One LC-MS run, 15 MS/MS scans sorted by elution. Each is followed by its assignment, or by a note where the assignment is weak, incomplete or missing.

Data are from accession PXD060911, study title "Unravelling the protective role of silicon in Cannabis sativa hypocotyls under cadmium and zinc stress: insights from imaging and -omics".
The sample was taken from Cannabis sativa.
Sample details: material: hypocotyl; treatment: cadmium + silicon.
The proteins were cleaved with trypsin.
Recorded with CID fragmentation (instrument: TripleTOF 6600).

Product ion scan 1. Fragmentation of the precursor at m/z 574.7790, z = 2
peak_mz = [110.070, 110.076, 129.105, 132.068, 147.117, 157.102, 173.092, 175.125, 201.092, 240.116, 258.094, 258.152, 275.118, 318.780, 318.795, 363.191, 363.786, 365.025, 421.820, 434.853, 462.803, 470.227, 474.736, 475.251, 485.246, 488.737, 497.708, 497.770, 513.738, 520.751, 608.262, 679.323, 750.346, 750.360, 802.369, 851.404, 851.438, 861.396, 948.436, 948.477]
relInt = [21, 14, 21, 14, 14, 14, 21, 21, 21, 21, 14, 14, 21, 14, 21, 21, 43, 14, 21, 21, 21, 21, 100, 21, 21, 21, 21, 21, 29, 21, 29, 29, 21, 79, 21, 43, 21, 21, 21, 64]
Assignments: y10^2 at 474.736, y8 at 750.360, y10 at 948.477, y9 at 851.404, y7 at 679.323, a2 at 173.092, y3 at 363.191, b5 at 470.227
Best hit: AEPTAAGSTSEK
Confidence: strong
Other contenders: n/a
Matched intensity: 36% | Backbone bonds with an ion: 5 of 11 | Measured neutral mass: 1147.543 Da

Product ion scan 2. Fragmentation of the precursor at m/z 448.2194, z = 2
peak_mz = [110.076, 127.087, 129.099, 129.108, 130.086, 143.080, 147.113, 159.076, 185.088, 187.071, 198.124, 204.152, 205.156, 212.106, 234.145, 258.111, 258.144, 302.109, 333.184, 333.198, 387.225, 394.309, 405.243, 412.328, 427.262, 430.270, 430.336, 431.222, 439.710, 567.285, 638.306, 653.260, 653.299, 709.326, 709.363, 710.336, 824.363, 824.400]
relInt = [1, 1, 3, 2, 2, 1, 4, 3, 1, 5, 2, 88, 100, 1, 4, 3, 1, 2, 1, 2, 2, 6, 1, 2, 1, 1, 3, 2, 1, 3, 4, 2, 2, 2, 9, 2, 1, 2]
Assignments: y6 at 709.363, b2 at 187.071, y1 at 147.113, y5 at 638.306, a2 at 159.076, b3 at 258.111, y4 at 567.285, y1-NH3 at 130.086, y2-NH3 at 258.144, y7 at 824.363
Best hit: ADAAEYQK
Confidence: strong
Other contenders: n/a
Matched intensity: 13% | Backbone bonds with an ion: 5 of 7 | Measured neutral mass: 894.424 Da

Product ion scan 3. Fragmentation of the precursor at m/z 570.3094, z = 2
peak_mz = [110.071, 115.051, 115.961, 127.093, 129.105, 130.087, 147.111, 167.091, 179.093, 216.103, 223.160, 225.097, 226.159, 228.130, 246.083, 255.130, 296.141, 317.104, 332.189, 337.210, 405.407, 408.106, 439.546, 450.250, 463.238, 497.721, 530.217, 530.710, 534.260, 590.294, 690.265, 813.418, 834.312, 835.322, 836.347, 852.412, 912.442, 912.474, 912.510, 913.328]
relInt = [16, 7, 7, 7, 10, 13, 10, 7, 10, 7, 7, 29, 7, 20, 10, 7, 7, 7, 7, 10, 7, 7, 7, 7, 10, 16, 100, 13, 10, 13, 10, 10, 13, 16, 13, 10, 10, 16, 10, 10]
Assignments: H immonium at 110.071, y8 at 912.474, y1-NH3 at 130.087, y1 at 147.111, y4 at 463.238, y7 at 813.418, y3 at 332.189
Best hit: VQVVNHMGQK
Confidence: very strong
Other contenders: n/a
Matched intensity: 16% | Backbone bonds with an ion: 5 of 9 | Measured neutral mass: 1138.604 Da

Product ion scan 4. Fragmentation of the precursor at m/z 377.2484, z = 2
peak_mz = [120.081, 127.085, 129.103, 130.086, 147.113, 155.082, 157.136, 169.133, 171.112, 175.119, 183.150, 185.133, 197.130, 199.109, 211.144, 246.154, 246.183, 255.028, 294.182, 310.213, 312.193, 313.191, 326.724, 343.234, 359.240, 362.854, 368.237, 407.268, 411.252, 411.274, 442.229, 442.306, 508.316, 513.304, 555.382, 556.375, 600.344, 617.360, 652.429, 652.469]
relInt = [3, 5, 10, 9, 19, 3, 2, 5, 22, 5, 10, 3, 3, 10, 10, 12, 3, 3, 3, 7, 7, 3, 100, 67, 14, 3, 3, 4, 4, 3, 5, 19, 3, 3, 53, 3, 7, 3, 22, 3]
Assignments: y6^2 at 326.724, y3 at 343.234, y5 at 555.382, a2 at 171.112, y6 at 652.429, y1 at 147.113, y4 at 442.306, b2 at 199.109, y1-H2O at 129.103, internal PL-CO at 183.150, internal PL at 211.144, y1-NH3 at 130.086, internal PLV at 310.213, b3 at 312.193, internal VP-CO at 169.133, internal PLVP at 407.268, b3-H2O at 294.182, y2 at 246.183, precursor-H2O^2 at 368.237, internal VP at 197.130, b5 at 508.316
Best hit: TPLVPVK
Confidence: very strong
Other contenders: n/a
Matched intensity: 82% | Backbone bonds with an ion: 6 of 6 | Measured neutral mass: 752.482 Da

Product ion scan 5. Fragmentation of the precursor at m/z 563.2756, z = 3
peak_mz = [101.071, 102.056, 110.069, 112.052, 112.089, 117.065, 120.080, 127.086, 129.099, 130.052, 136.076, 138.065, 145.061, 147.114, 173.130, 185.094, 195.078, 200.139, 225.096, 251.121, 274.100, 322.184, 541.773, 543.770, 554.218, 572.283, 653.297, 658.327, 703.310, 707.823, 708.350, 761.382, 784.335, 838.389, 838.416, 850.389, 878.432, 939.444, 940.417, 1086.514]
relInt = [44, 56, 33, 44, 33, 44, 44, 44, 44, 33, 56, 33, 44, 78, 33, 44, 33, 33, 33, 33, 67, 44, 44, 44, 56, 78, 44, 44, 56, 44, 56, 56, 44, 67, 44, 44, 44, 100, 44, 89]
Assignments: y9 at 939.444, y10 at 1086.514, y1 at 147.114, b3 at 274.100, E immonium at 102.056, Q immonium at 101.071, a2 at 117.065, F immonium at 120.080, b2 at 145.061, y10^2 at 543.770, H immonium at 110.069
Best hit: SGESIQFGSHGEEPVK
Confidence: strong
Other contenders: n/a
Matched intensity: 33% | Backbone bonds with an ion: 5 of 15 | Measured neutral mass: 1686.805 Da

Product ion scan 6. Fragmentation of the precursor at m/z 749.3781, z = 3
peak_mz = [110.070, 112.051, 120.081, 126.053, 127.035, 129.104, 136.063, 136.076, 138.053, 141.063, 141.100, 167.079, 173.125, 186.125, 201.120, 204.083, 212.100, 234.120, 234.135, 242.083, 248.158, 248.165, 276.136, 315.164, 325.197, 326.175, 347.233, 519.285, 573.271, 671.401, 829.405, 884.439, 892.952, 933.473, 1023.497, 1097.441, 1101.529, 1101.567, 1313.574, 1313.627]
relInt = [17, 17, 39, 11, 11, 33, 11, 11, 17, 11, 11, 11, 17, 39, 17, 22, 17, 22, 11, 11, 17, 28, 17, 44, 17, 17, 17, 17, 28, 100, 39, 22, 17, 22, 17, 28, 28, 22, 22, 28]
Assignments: y6 at 671.401, b3 at 315.164, F immonium at 120.081, b5-NH3 at 573.271, b13 at 1313.627, y17-NH3^2 at 884.439, b9 at 933.473, y10 at 1101.567, a2 at 173.125, b2 at 201.120, internal PN at 212.100, y2 at 248.158, y3 at 347.233, y17^2 at 892.952, y19^2 at 1023.497
Best hit: LSNFQGTGKPDPAM[Oxidation]DPNLVTK
Confidence: strong
Other contenders: n/a
Matched intensity: 47% | Backbone bonds with an ion: 9 of 20 | Measured neutral mass: 2245.112 Da

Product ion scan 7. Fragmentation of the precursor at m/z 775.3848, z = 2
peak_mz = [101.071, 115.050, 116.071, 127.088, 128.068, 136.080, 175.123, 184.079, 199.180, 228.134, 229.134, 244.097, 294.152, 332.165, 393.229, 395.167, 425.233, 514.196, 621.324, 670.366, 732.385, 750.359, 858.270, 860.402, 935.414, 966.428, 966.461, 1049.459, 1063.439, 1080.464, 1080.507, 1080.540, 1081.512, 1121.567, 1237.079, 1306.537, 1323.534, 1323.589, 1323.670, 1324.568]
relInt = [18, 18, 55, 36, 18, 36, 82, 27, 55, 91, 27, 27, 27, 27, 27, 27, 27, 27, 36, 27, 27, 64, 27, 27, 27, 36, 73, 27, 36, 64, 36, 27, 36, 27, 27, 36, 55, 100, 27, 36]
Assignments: y11 at 1323.589, y1 at 175.123, y8 at 966.461, a2 at 199.180, y9 at 1080.507, y9 M+1 at 1081.512, y2-NH3 at 229.134, y3 at 393.229, Q immonium at 101.071
Best hit: LIDQNSEEVEFAR
Confidence: strong
Other contenders: n/a
Matched intensity: 30% | Backbone bonds with an ion: 5 of 12 | Measured neutral mass: 1548.755 Da

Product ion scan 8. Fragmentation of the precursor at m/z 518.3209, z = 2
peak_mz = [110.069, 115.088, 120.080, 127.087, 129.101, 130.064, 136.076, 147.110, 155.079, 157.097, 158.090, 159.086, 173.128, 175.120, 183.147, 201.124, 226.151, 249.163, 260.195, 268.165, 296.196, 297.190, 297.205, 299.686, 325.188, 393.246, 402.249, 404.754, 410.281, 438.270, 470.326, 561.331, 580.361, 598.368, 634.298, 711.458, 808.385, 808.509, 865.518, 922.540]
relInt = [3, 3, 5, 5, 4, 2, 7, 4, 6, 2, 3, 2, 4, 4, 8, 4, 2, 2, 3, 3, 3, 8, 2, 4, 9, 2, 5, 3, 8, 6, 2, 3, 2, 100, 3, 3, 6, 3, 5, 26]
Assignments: y6 at 598.368, y10 at 922.540, b4 at 325.188, a4 at 297.190, b5 at 438.270, y4 at 402.249, y9 at 865.518, y1 at 175.120, internal VG-CO at 129.101, y6^2 at 299.686, internal GPI at 268.165, y1-NH3 at 158.090, y8^2 at 404.754, y7 at 711.458, y8 at 808.509, internal VG at 157.097
Best hit: IGGPIPVGIGR
Confidence: very strong
Other contenders: n/a
Matched intensity: 68% | Backbone bonds with an ion: 7 of 10 | Measured neutral mass: 1034.627 Da

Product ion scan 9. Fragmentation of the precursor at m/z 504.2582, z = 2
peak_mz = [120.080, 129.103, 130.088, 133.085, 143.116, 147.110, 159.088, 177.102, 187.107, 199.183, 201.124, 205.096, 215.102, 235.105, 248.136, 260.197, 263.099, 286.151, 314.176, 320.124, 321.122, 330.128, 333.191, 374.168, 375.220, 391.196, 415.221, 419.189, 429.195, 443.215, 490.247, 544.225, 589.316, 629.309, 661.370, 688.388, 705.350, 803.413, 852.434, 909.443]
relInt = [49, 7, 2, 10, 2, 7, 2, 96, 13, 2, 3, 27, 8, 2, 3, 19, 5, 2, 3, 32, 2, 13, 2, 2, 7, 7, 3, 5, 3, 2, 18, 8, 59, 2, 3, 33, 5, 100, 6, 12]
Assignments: y7 at 803.413, a2 at 177.102, y5 at 589.316, F immonium at 120.080, y6 at 688.388, b3 at 320.124, b2 at 205.096, y2 at 260.197, y4 at 490.247, internal DV-CO at 187.107, internal VDD at 330.128, internal DV at 215.102, y1-H2O at 129.103, y1 at 147.110, y3 at 375.220, a4 at 391.196, internal FD at 263.099, b4 at 419.189, internal DVVD at 429.195, internal VDDI at 443.215, y1-NH3 at 130.088, internal FD-CO at 235.105
Best hit: GFDVVDDIK
Confidence: very strong
Other contenders: n/a
Matched intensity: 88% | Backbone bonds with an ion: 7 of 8 | Measured neutral mass: 1006.502 Da

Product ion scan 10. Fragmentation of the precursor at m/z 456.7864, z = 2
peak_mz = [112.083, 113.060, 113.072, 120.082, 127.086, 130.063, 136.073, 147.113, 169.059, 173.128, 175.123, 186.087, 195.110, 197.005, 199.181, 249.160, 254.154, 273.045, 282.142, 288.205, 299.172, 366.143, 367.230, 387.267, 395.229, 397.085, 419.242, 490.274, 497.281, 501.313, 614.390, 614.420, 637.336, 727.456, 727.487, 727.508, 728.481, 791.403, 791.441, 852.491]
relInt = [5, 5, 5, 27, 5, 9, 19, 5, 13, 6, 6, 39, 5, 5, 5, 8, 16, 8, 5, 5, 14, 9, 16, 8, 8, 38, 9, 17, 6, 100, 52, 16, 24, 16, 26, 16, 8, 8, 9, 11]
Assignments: y4 at 501.313, y5 at 614.390, b2 at 186.087, y6 at 727.487, b3 at 299.172, b2-NH3 at 169.059, y3 at 387.267, b4-NH3 at 395.229, b3-NH3 at 282.142, y2 at 288.205
Best hit: ANLLNVLR
Confidence: very strong
Other contenders: n/a
Matched intensity: 44% | Backbone bonds with an ion: 5 of 7 | Measured neutral mass: 911.558 Da

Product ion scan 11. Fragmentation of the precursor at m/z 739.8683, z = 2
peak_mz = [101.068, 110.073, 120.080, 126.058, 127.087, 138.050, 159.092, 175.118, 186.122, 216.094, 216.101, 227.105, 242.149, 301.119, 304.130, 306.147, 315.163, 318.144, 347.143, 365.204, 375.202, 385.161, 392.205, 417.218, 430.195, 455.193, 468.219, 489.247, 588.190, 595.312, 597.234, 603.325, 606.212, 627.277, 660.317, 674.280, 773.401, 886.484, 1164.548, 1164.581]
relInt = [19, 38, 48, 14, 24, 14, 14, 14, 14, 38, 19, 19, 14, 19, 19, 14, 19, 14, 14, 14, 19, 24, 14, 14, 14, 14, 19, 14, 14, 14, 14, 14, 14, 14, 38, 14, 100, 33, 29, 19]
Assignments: y7 at 773.401, y6 at 660.317, y8 at 886.484, b2 at 216.101, b3 at 315.163, y3 at 375.202, y10 at 1164.581, b4 at 430.195, y4 at 489.247
Best hit: SQVDYILGNNPMK
Confidence: very strong
Other contenders: n/a
Matched intensity: 32% | Backbone bonds with an ion: 8 of 12 | Measured neutral mass: 1477.722 Da

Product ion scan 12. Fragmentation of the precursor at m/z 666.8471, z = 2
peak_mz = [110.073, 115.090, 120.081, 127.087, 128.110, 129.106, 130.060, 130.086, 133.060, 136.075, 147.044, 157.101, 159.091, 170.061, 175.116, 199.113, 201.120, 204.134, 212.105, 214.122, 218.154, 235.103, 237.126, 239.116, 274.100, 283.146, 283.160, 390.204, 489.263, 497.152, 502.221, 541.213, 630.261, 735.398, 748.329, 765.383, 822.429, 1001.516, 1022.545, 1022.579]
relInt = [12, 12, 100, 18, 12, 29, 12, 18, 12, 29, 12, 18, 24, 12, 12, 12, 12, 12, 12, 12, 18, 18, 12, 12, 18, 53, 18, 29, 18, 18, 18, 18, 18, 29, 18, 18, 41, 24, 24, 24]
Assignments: F immonium at 120.081, y8 at 822.429, Y immonium at 136.075, y7 at 735.398, y10 at 1022.545, y1-NH3 at 130.086, y5 at 489.263, y2-NH3 at 201.120
Best hit: FYSLSFVVGDAK
Confidence: very strong
Other contenders: n/a
Matched intensity: 33% | Backbone bonds with an ion: 4 of 11 | Measured neutral mass: 1331.680 Da

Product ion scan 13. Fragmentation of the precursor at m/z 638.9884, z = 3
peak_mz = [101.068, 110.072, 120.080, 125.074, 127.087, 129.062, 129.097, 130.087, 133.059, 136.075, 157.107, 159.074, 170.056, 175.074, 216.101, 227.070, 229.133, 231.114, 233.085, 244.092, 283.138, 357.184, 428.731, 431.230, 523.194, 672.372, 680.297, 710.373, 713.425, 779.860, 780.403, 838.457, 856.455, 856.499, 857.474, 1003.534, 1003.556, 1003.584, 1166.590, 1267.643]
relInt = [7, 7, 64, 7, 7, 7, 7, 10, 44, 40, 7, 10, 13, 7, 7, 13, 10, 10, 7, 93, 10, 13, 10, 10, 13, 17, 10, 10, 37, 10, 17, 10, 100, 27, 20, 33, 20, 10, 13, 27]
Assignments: y7 at 856.455, b2 at 244.092, F immonium at 120.080, Y immonium at 136.075, y8 at 1003.534, y10 at 1267.643, y5 at 672.372, b2-NH3 at 227.070, y9 at 1166.590, y1-NH3 at 130.087, y7^2 at 428.731, y3 at 431.230, y7-H2O at 838.457, H immonium at 110.072, a2 at 216.101
Best hit: DQIGSFTYFPSLQFHK
Confidence: strong
Other contenders: n/a
Matched intensity: 57% | Backbone bonds with an ion: 7 of 15 | Measured neutral mass: 1913.943 Da

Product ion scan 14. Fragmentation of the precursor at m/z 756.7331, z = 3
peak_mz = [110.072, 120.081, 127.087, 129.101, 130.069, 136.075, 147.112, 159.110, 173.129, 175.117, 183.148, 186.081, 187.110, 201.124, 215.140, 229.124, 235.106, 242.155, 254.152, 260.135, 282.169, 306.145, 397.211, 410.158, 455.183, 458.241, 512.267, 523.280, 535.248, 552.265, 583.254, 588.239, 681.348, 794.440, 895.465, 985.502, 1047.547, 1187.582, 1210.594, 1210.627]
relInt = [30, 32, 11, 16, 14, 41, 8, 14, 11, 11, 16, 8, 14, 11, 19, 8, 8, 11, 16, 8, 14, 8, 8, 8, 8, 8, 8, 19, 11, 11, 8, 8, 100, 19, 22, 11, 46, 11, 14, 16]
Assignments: y6 at 681.348, b9 at 1047.547, Y immonium at 136.075, F immonium at 120.081, internal LT at 215.140, y4 at 523.280, y7 at 794.440, y1-H2O at 129.101, a2 at 159.110, b2 at 187.110, b10 at 1210.594, internal SL-CO at 173.129, internal SL at 201.124, y1 at 147.112, b4-H2O at 397.211
Best hit: VSLDLTRFDYYTIGTYNVK
Confidence: strong
Other contenders: n/a
Matched intensity: 56% | Backbone bonds with an ion: 7 of 18 | Measured neutral mass: 2267.177 Da

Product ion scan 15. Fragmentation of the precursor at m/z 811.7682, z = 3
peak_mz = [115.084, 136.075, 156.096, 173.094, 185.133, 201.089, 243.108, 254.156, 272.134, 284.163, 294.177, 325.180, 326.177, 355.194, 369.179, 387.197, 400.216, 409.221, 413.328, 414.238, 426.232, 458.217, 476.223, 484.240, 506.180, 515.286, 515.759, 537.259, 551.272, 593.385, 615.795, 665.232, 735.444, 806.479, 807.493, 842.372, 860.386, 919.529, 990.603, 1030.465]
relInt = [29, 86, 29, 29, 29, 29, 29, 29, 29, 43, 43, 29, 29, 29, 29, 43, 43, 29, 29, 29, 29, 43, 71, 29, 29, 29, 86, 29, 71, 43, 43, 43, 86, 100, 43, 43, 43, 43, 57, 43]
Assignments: y8 at 806.479, y7 at 735.444, y10 at 990.603, b3-H2O at 284.163, y2 at 294.177, b5-H2O at 458.217, internal PGTEV at 484.240
Best hit: ITSSSPGTEVAAEAAAALAAASIVFK
Confidence: weak
Other contenders: n/a
Measured neutral mass: 2432.283 Da